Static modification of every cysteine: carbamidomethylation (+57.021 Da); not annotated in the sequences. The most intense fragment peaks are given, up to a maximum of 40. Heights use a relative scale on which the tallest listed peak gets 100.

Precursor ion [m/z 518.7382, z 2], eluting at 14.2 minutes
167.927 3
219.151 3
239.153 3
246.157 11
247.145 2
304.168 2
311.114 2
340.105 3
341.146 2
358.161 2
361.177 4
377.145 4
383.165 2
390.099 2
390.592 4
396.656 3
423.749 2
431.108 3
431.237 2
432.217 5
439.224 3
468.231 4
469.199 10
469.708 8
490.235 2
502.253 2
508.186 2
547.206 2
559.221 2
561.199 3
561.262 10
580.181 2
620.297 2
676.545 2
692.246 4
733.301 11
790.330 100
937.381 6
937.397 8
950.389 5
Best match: VFGGDEADAR
Posterior probability: 99%
Alternatives: none
Molecular formula: C43H65N13O17
Backbone bonds with an ion: 7 of 9
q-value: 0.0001
Source protein: 2-polyprenylphenol 6-hydroxylase accessory protein ubiB (CCNA_03421, A0A0H3CD82)
Residues whose order the peaks leave open: G4-D5, A9-R10
Identified fragments: 790.330 y8, 733.301 y7, 246.157 y2, 561.262 y5, 469.199 y9^2, 937.397 y9, 432.217 y4, 377.145 int(FGGD), 361.177 y3, 219.151 a2, 358.161 y7-H2O^2, 247.145 b2, 304.168 b3

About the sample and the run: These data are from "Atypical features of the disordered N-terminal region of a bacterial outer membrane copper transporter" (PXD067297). Biological source: Caulobacter vibrioides NA1000. Sample conditions: strain: NA1000; medium: PYE. Protein cleavage by trypsin. Spectrometer: timsTOF Pro.